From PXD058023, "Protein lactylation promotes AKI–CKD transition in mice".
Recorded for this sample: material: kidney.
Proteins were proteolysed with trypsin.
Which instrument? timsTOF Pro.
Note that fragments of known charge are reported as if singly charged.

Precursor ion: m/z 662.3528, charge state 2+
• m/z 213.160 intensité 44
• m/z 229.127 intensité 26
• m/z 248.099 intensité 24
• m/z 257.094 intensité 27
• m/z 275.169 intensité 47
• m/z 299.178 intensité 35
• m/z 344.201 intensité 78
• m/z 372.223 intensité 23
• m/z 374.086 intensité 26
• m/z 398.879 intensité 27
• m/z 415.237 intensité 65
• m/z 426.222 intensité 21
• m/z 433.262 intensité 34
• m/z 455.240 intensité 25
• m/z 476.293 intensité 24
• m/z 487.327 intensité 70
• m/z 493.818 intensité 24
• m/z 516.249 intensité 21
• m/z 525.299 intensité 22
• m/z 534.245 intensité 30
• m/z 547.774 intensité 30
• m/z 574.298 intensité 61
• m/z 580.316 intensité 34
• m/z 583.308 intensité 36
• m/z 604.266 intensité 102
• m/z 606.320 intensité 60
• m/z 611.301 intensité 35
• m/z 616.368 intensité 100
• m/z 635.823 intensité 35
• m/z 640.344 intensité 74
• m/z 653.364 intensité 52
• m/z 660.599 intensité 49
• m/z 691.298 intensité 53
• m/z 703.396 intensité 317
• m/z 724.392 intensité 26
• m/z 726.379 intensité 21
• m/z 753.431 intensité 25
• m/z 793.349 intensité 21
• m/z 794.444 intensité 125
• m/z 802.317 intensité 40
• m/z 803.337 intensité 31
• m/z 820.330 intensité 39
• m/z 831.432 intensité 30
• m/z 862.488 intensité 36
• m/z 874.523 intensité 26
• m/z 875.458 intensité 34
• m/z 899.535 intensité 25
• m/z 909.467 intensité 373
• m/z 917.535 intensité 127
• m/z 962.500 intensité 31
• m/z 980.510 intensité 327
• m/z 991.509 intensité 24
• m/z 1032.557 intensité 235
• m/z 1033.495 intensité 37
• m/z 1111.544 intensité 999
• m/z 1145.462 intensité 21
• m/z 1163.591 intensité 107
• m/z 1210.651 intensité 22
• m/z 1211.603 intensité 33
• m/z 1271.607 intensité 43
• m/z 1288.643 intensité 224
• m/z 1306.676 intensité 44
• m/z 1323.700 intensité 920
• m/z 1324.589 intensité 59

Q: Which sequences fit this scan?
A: LVMADK(+86.04)ELYR
P(correct): 0.90

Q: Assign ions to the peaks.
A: y4 at 580.316, y5 at 794.444, y6 at 909.467, y6^2 at 455.240, y7 at 980.510, y8 at 1111.544, b2 at 213.160, b3 at 344.201, b4 at 415.237, y7-H2O at 962.500, b6-H2O at 726.379, p at 1323.700